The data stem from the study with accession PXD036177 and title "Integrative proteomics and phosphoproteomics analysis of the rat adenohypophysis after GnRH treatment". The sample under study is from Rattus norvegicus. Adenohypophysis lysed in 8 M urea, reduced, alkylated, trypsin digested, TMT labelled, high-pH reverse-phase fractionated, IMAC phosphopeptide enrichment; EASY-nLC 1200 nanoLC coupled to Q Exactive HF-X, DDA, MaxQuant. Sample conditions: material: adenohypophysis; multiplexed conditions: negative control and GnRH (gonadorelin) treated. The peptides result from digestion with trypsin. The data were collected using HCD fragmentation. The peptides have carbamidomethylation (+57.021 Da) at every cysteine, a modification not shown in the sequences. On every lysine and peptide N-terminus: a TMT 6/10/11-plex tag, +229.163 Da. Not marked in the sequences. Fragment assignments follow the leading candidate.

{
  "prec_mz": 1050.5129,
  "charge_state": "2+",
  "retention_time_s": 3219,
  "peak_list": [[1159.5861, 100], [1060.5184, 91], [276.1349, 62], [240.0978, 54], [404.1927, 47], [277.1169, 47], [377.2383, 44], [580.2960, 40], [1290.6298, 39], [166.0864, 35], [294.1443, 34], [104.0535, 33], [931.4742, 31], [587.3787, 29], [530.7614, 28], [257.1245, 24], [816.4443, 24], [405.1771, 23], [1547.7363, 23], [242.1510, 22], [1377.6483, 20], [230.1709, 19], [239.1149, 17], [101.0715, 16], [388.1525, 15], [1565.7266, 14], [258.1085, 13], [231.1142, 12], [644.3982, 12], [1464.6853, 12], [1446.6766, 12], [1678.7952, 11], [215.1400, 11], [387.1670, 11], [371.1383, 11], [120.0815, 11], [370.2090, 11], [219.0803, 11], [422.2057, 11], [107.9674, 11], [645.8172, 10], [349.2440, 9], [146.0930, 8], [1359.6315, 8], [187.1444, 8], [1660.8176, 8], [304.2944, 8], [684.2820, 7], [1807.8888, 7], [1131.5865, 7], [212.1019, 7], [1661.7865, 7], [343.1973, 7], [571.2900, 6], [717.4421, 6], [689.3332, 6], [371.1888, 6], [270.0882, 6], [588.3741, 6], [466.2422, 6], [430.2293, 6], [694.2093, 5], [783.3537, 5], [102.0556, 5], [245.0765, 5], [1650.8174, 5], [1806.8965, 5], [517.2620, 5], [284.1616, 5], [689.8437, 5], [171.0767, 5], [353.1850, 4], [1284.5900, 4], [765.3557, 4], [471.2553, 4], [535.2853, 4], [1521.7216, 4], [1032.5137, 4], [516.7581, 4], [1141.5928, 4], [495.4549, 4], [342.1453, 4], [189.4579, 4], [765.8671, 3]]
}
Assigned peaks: 101.07 -> immonium Q, 102.06 -> immonium E, 104.05 -> immonium M, 120.08 -> immonium F, 166.09 -> y1, 187.14 -> internal-TL-CO, 215.14 -> internal-TL, 219.08 -> internal-MS, 230.17 -> cleaved tag, 231.11 -> internal-VM, 242.15 -> internal-LQ, 245.08 -> internal-DE, 257.12 -> internal-QQ, 276.13 -> y2-H2O, 277.12 -> y2-NH3, 294.14 -> y2, 343.20 -> internal-TLQ, 349.24 -> a1, 370.21 -> internal-LQQ, 377.24 -> b1, 404.19 -> y3-H2O, 405.18 -> y3-NH3, 422.21 -> y3, 430.23 -> internal-STLQ, 471.26 -> internal-TLQQ, 535.29 -> y4, 587.38 -> b3, 644.40 -> b4, 816.44 -> b6, 931.47 -> b7, 1060.52 -> b8, 1131.59 -> a9, 1141.59 -> b9-H2O, 1159.59 -> b9, 1284.59 -> y11, 1290.63 -> b10, 1359.63 -> b11-H2O, 1377.65 -> b11, 1446.68 -> b12-H2O, 1464.69 -> b12, 1547.74 -> b13-H2O, 1565.73 -> b13, 1650.82 -> a14, 1660.82 -> b14-H2O, 1678.80 -> b14, 1806.90 -> b15, 1807.89 -> b15 13C
Call: FPLGGDDEVMSSTLQQF
Estimated probability: 99%
Other candidates: nothing close
PTMs: only the fixed ones; Chemical formula: C90[13C]4H143N20[15N]O31S; Explained intensity: 74%; Cleavages seen: 14 of 16; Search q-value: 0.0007; Source protein: Adaptor protein, phosphotyrosine interacting with PH domain and leucine zipper 1 (Appl1, A0ABK0M7T7); Location: 73-89; Cleavage: one end was not made by the enzyme